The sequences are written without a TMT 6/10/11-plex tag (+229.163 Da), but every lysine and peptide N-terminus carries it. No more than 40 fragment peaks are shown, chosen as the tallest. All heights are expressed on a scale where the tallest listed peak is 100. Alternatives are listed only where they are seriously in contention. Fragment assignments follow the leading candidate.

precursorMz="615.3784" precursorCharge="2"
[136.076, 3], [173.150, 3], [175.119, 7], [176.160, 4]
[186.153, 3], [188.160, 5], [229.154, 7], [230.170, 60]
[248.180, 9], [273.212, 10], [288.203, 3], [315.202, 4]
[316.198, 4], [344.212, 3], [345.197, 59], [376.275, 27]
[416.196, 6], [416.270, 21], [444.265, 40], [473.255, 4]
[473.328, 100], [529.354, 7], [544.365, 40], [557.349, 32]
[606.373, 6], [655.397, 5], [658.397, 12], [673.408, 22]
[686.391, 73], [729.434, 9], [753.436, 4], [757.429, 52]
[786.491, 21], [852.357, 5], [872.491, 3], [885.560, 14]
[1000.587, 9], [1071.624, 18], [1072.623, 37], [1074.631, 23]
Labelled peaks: y1 +K = 376.275, y2 +P = 473.328, y3 +A = 544.365, y4 +E = 673.408, y5 +L = 786.491, y6 +V = 885.560, b1 +D = 345.197, b2 +V = 444.265, b3 +L = 557.349, b4 +E = 686.391, b5 +A = 757.429, y4-H2O = 655.397, a2 = 416.270, a3 = 529.354, a4 = 658.397, a5 = 729.434, precursor-H2O(2+) = 606.373, whole tag = 230.170
Top candidate: DVLEAPK
Match probability: 0.99
Next best: nothing close
PTMs: only the fixed ones
Share of listed intensity explained: 78%
Cleavages seen: 6 of 6
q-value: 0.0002
Precursor neutral mass: 1228.742 Da
Stretches of unproven order: none

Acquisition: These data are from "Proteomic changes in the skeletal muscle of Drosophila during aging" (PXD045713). Organism(s): Drosophila melanogaster. Sample details: run type: fraction series; strain: w1118; material: thorax (skeletal muscle), male; mixed conditions: age 1 week and 8 weeks; fraction: 10. The sample was digested using trypsin. Measured on Orbitrap Fusion (HCD).